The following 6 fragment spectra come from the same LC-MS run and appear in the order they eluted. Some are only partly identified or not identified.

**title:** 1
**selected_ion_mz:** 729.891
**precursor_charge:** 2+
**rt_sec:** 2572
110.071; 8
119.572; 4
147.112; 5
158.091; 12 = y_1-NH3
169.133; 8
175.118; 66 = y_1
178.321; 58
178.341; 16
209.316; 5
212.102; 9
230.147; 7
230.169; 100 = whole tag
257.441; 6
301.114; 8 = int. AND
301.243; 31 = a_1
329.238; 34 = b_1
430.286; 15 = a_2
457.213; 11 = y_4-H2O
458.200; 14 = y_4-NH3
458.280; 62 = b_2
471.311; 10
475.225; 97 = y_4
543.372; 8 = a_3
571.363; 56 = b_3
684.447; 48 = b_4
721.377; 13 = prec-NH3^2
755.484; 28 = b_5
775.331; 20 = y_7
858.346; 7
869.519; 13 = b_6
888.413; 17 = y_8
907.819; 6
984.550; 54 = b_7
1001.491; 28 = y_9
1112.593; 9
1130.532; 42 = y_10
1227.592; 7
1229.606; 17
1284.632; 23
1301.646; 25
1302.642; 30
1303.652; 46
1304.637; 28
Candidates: {"[TMT6plex]-VEIIANDQGN[Deamidated]R": "65%", "[TMT6plex]-VEILANDQGN[Deamidated]R": "30%"}

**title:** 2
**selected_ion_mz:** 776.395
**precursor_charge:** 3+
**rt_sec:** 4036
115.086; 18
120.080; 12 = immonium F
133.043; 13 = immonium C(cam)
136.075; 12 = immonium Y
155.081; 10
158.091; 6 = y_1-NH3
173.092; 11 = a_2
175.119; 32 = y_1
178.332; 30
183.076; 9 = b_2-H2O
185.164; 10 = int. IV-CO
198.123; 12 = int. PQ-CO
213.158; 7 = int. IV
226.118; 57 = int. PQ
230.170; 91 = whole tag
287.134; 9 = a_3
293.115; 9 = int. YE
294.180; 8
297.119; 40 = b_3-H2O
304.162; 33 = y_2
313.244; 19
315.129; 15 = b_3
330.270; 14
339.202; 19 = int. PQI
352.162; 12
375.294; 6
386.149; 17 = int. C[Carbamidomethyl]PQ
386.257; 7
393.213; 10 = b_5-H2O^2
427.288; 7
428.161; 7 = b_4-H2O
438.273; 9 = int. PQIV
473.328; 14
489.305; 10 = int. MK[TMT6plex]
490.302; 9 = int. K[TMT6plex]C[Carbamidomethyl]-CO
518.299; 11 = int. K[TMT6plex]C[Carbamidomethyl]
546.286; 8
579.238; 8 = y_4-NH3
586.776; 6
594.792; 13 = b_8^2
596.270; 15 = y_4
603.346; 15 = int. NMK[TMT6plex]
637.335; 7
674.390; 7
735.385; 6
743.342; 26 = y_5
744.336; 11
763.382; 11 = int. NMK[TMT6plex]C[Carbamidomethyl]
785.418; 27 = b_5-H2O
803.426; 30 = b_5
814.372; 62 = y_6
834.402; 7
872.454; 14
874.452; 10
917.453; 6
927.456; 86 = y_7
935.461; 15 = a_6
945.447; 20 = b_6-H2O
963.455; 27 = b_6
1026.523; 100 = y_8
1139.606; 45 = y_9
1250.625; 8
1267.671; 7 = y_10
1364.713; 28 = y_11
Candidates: {"EANMK[TMT6plex]C[Carbamidomethyl]PQIVIAFYEER": "99%"}
Chemical formula: C100[13C]4H164N25[15N]O30S2 | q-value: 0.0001 | Order taken from the database: E1-N3, M4-K5, Y14-E15

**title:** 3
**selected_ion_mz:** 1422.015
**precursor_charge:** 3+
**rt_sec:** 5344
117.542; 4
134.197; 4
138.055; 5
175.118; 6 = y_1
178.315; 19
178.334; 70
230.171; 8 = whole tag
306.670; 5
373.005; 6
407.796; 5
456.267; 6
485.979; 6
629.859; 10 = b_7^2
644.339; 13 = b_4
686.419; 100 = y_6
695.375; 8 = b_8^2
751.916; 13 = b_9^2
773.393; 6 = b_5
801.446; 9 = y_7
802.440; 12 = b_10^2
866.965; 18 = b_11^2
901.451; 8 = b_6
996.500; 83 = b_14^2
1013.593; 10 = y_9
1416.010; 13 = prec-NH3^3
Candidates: {"[TMT6plex]-GLEDEQK[TMT6plex]MLTESGDPEEEEEEEEELVDPLTTVR as its M+1 isotope": "90%"}
Chemical formula: C173[13C]8H290N40[15N]2O73S | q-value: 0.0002 | Order taken from the database: G1-D4, S12-D14, P15-E24, L25-V26, P28-V32

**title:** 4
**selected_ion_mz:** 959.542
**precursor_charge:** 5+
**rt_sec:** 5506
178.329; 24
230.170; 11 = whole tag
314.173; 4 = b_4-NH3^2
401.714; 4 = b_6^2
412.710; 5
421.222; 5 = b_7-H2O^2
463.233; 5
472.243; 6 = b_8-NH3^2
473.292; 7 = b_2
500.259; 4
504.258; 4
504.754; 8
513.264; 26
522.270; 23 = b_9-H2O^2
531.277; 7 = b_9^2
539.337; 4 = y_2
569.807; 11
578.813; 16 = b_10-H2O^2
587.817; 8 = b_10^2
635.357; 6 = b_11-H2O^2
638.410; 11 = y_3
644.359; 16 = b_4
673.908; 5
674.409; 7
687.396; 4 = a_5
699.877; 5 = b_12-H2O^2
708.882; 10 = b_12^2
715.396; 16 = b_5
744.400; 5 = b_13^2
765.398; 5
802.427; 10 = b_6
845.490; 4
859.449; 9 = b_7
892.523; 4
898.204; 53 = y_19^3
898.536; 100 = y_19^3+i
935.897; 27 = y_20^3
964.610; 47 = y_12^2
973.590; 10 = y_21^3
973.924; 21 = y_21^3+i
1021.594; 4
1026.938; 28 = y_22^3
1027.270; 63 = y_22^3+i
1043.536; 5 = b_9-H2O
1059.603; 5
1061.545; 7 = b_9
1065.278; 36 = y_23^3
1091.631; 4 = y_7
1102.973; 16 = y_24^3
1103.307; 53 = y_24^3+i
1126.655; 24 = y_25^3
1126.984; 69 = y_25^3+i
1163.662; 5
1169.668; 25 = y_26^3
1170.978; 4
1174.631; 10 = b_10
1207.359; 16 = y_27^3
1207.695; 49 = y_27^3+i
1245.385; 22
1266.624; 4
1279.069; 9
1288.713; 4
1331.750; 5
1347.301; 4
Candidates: {"K[TMT6plex]DGNASGTTLLEALDC[Carbamidomethyl]ILPPTRPTDK[TMT6plex]PLRLPLQDVYK[TMT6plex]": "65%", "[TMT6plex]-KDGNASGTTLLEALDC[Carbamidomethyl]ILPPTRPTDK[TMT6plex]PLRLPLQDVYK[TMT6plex]": "35%"}

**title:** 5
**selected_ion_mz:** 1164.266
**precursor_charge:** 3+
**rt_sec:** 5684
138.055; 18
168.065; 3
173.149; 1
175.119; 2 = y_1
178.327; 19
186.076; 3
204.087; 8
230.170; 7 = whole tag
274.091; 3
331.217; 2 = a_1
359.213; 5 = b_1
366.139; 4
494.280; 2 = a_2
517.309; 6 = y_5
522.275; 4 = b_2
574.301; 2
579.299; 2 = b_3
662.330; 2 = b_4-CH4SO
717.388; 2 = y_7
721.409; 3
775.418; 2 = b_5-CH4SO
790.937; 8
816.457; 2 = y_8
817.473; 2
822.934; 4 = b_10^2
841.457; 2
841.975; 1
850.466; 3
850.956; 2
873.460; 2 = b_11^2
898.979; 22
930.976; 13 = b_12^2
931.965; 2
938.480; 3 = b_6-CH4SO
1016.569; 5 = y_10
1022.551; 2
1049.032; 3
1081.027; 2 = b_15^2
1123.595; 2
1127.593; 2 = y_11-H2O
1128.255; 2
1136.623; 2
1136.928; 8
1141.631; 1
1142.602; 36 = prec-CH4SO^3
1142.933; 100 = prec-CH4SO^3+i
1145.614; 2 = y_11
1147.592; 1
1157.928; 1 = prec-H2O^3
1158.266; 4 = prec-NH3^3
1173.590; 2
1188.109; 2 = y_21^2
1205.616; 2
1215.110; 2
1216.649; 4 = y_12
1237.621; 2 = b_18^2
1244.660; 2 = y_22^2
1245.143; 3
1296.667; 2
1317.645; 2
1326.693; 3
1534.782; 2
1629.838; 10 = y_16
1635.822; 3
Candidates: {"[TMT6plex]-EYGM[Oxidation]IYLGK[TMT6plex]DTN[Deamidated]GENIAESLVAEGLATR as its M+1 isotope": "90%"}
Chemical formula: C146[13C]8H247N35[15N]2O52S | Order taken from the database: M4-Y6, G8-D10, G13-N15, S19-L20, A22-E23, G24-T27

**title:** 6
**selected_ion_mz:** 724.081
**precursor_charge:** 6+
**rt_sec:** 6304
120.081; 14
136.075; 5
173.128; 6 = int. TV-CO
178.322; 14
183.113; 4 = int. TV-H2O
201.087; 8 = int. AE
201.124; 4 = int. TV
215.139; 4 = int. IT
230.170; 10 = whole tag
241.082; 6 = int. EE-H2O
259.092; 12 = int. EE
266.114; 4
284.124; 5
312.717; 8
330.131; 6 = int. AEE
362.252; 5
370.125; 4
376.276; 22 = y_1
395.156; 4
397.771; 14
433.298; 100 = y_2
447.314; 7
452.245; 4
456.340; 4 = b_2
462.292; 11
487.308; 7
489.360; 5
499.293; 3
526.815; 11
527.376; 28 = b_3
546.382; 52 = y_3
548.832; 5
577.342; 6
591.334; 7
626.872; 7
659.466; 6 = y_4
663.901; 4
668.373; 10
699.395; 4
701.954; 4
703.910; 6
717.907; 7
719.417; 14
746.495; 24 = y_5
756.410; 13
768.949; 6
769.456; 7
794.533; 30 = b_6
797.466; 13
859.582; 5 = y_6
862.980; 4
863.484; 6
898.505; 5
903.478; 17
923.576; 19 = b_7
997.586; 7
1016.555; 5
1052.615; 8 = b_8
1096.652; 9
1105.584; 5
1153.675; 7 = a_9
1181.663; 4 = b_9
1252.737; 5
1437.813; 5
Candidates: {"[TMT6plex]-LIAPVAEEEATVPN[Deamidated]NK[TMT6plex]ITVVGVGQVGMAC[Carbamidomethyl]AISILGK[TMT6plex] as its M+2 isotope": "40%", "[TMT6plex]-LIAPVAEEEATVPNN[Deamidated]K[TMT6plex]ITVVGVGQVGMAC[Carbamidomethyl]AISILGK[TMT6plex] as its M+2 isotope": "35%", "[TMT6plex]-LIAPVAEEEATVPNNK[TMT6plex]ITVVGVGQ[Deamidated]VGMAC[Carbamidomethyl]AISILGK[TMT6plex] as its M+2 isotope": "10%"}

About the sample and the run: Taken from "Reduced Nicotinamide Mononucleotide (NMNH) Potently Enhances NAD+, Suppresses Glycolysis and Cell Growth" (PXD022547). The sample derives from Homo sapiens. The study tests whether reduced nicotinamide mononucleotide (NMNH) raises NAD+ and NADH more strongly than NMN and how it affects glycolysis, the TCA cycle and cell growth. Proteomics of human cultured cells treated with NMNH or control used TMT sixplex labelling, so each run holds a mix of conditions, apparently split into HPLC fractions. Sample details: material: cultured cells. Digestion protease: trypsin. The peptide ions were fragmented by HCD; the mass spectrometer was Orbitrap Fusion Lumos.